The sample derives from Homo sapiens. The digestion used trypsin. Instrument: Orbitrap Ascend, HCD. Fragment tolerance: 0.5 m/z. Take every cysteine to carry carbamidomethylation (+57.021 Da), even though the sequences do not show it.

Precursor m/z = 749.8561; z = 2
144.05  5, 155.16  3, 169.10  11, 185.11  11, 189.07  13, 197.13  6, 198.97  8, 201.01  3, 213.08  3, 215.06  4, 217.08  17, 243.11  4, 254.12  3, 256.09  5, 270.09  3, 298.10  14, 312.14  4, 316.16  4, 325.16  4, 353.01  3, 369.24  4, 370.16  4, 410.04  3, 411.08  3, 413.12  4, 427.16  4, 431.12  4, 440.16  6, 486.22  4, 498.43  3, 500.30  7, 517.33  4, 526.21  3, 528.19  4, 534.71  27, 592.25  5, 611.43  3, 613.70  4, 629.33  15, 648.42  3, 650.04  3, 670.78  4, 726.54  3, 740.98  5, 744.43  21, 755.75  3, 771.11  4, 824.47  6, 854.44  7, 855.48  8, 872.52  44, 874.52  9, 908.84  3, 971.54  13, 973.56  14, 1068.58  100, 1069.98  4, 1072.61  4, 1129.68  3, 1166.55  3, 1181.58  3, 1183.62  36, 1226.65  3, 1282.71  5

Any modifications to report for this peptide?
Yep: a heavy SILAC label on R13.

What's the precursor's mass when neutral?
1497.698 Da, found by subtracting 1.00728 from the m/z and multiplying the difference by 2.

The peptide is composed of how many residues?
Residues: 13.

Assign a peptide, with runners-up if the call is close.
DTVDPVQDEMLAR[+10.0083] [99%]

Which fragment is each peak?
y1 +R[+10.0083] (185.11) | y2 +A (256.09) | y3 +L (369.24) | y5 +EM (629.33) | y6 +D (744.43) | y7 +Q (872.52) | y8 +V (971.54) | y9 +P (1068.58) | y9^2+ (534.71) | y10 +D (1183.62) | y11 +V (1282.71) | b2 +DT (217.08) | b3 +V (316.16) | b4 +D (431.12) | b5 +P (528.19) | y5-H2O (611.43) | y7-H2O (854.44) | y7-NH3 (855.48) | y10-NH3 (1166.55) | b2-H2O (198.97) | b3-H2O (298.10) | b4-H2O (413.12) | b11-NH3 (1226.65) | a2 (189.07) | parent-H2O^2+ (740.98)

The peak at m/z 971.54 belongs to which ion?
m/z 971.54 corresponds to y8, i.e. the last 8 residues (VQDEMLAR), charge 1+.